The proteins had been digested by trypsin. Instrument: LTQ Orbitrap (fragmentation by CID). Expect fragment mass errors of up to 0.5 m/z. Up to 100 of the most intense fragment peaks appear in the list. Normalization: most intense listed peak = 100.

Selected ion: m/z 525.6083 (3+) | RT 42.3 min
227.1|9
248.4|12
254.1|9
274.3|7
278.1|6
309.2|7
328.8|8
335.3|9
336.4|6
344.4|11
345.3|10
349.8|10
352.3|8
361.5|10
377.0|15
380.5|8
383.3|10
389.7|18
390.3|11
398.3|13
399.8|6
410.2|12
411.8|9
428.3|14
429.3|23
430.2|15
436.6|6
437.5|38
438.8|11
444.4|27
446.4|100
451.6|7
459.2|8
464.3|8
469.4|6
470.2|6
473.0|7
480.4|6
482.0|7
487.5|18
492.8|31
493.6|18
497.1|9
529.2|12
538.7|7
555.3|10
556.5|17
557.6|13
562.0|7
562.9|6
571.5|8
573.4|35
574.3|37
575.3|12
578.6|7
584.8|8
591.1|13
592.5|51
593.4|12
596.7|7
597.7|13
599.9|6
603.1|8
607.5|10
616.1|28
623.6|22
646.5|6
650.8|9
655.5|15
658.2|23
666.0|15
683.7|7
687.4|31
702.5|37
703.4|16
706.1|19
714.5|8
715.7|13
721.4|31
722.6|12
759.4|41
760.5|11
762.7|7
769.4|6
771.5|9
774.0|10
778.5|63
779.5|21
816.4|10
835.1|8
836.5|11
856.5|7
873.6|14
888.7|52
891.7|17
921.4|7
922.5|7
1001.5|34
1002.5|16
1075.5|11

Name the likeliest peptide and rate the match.
1. RSEAEEGEIKTPTK	very strong, 99%

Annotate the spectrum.
248.4 = y2, 446.4 = y4, 574.3 = y5, 687.4 = y6, 344.4 = y6²⁺, 873.6 = y8, 437.5 = y8²⁺, 444.4 = b4, 573.4 = b5, 702.5 = b6, 759.4 = b7, 380.5 = b7²⁺, 888.7 = b8, 1001.5 = b9, 616.1 = b11²⁺, 555.3 = b5-H2O, 575.3 = y5 13C, 703.4 = b6 13C, 760.5 = b7 13C, 1002.5 = b9 13C

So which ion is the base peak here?
m/z 446.4: y4, the last 4 residues (TPTK), charge 1+.

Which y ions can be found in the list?
y2, y4, y5, y6 and y8.

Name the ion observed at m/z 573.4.
The annotation at m/z 573.4 is b5, which stands for the first 5 residues (RSEAE), charge 1+.